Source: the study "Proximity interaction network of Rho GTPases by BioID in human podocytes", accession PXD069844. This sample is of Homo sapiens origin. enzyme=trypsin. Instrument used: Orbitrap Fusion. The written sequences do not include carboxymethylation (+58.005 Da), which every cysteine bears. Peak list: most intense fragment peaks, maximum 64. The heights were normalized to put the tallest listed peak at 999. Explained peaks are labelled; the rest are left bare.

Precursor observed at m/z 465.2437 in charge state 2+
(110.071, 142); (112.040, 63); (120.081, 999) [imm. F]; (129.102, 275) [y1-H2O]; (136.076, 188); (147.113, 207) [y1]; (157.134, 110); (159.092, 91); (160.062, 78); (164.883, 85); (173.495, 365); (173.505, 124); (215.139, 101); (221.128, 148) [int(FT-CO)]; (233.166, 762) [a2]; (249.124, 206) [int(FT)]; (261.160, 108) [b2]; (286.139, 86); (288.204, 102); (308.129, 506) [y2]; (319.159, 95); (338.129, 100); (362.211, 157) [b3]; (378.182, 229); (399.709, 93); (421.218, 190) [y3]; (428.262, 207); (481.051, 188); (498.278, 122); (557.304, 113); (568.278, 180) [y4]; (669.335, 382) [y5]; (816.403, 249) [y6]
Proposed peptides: {"IFTFICK": "near certain"}
Mods: only the fixed ones
Calculated mass: 928.4728 Da
Precursor error: +0.0 ppm
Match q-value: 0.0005
Protein's organism: Homo sapiens
Order taken from the database: none